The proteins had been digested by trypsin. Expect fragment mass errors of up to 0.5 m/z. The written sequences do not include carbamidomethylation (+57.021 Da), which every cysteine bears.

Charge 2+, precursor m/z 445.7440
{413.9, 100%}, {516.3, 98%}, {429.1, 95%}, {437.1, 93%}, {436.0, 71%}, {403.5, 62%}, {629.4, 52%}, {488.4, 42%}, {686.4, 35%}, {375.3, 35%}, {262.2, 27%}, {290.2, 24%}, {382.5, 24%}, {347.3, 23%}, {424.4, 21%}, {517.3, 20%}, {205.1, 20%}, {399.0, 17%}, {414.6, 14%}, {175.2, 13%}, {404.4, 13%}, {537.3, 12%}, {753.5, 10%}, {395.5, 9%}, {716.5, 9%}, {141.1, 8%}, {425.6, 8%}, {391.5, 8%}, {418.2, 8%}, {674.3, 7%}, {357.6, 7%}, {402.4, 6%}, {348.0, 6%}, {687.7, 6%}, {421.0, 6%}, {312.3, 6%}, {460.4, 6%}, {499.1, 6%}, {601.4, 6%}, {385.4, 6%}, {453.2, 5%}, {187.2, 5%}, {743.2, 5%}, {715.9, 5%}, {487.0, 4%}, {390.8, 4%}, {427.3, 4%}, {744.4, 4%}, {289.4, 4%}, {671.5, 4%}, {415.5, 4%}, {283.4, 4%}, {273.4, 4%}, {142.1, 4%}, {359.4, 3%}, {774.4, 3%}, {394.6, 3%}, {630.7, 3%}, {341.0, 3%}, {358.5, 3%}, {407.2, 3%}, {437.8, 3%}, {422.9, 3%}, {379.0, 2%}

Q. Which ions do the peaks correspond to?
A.
y4 516.3
precursor-H2O²⁺ 437.1
y3 403.5
y5 629.4
b5 488.4
y6 686.4
b4 375.3
b3 262.2
y2 290.2
a4 347.3
y4 iso1 517.3
b2 205.1
y1 175.2
y3 iso1 404.4
b7 716.5
b6 601.4
b2-H2O 187.2

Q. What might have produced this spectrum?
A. M(ox)GGLLLDR [secure, 99%]

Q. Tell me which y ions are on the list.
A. y1, y2, y3, y4, y5 and y6.

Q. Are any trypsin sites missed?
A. Count: 0.

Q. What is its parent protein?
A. Glucooligosaccharide oxidase (M408DRAFT_76279, A0A0C3AW24), residues 184 to 191.